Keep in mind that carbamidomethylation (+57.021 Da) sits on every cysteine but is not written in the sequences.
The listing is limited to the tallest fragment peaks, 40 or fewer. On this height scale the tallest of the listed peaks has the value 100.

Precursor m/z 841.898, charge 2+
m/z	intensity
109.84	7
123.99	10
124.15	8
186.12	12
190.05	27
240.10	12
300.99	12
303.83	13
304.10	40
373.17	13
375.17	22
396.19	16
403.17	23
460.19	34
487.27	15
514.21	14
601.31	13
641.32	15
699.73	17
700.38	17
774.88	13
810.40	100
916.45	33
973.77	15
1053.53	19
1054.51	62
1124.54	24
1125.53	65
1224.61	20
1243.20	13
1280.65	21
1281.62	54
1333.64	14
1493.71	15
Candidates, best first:
1) (ac)-M(ox)NVGVAHSEVNPNTR	99%
Mods: acetylation on the N-terminus and oxidation on M1
Neutral mass: 1681.781 Da
Residues the ladder does not order: A6-H7, S8-E9, P12-R15
Fragment annotation:
mz,ion
190.05,b1
304.10,b2
375.17,a3
396.19,b4-64
403.17,b3
460.19,b4
487.27,y4
601.31,y5
700.38,y6
916.45,y8
1124.54,y10
1280.65,y12

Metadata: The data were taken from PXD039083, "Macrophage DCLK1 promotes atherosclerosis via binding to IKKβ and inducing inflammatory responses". Sampled organism(s): Homo sapiens. Recorded for this sample: strain: HEK293T; material: cell lysate immunoprecipitate; genotype: Flag-DCLK1 overexpression; extract: co-immunoprecipitation. Protease: trypsin. Fragmentation by HCD; spectra measured on Q Exactive Plus.